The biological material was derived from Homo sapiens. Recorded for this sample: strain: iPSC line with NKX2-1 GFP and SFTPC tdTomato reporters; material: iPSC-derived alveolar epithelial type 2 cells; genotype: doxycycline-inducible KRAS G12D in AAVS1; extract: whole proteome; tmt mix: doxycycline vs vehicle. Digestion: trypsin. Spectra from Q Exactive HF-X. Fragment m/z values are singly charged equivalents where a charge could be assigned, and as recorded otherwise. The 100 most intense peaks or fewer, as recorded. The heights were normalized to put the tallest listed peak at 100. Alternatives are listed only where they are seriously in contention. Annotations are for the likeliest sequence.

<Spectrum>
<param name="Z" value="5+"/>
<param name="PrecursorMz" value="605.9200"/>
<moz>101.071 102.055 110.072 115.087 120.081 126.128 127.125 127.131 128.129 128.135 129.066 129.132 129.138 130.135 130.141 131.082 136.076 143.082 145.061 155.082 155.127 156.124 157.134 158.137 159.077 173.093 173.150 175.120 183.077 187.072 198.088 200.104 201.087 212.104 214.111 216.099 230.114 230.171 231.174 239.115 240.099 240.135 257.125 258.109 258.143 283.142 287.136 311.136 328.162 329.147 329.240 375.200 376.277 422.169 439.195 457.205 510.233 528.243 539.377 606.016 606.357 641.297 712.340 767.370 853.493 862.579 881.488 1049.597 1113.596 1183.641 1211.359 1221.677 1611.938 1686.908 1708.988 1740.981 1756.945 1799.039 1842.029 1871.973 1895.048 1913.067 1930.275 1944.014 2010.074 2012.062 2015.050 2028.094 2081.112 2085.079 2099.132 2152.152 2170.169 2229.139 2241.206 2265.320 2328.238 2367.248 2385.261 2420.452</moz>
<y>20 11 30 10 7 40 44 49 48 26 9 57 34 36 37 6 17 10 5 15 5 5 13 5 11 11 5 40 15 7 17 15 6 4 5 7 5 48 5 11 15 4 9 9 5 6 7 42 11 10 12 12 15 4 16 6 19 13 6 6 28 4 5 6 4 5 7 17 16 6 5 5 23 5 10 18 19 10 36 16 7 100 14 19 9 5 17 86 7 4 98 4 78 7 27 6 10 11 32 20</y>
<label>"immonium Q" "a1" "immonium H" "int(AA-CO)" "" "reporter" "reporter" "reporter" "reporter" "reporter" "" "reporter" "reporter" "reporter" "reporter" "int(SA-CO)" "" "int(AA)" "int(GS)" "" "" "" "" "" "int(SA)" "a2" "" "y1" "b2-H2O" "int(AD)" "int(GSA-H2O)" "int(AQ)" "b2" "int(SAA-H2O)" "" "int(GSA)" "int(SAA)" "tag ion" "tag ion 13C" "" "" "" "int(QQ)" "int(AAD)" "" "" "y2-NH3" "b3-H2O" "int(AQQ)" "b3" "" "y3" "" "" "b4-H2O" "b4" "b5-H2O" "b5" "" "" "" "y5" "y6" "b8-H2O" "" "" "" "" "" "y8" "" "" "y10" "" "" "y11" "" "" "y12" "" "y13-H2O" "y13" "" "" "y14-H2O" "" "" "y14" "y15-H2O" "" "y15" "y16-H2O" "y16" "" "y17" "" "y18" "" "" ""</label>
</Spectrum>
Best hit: EAQQALGSAAADATEAK[TMT6plex]NK[TMT6plex]AHEAER [very high, 99%]
Mods: a TMT 6/10/11-plex tag on K17 and a TMT 6/10/11-plex tag on K19 | Chemical formula: C120[13C]8H211N37[15N]2O45 | Cleavages seen: 18 of 24 | From protein: Laminin subunit gamma-1 (LAMC1, P11047) | Taxon: Homo sapiens | Observed mass: 3024.564 Da | Residues the ladder does not order: E1-A2, L6-G7, A16-K17, N18-K19, H21-E22, A23-E24